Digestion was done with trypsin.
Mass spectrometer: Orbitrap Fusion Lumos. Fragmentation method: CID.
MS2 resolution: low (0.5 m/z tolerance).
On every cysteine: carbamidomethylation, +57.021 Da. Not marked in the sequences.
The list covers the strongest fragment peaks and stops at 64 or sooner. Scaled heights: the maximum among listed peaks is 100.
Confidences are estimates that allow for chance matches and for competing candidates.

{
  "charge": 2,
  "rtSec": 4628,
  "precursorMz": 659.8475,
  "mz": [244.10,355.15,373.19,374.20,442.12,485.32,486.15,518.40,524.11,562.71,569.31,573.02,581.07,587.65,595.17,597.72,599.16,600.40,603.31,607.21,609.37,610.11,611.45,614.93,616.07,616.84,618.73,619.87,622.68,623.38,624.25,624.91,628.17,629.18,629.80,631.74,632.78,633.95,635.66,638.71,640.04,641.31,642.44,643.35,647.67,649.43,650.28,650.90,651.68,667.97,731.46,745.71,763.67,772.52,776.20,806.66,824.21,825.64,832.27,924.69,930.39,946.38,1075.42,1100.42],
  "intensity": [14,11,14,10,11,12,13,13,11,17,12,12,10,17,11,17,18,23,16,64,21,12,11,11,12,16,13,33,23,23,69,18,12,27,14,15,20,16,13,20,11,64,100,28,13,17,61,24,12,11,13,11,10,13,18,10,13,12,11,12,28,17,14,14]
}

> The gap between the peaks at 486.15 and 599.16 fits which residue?
A gap of 113.01 fits leucine or isoleucine (L/I), residue mass 113.08.

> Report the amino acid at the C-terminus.
Lysine (K)

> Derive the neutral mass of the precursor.
1317.680 Da, which is the difference m/z − 1.00728 multiplied by 2.

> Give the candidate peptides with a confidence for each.
AFGIESDILEPK - confident

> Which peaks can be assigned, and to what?
y2 244.10
y3-H2O 355.15
y3 373.19
y4 486.15
y5 599.16
y11^2 624.25
precursor-H2O^2 650.90
y8 930.39
b9 946.38
b10 1075.42
y10 1100.42

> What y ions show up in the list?
y2, y3, y4, y5, y8, y10 and y11.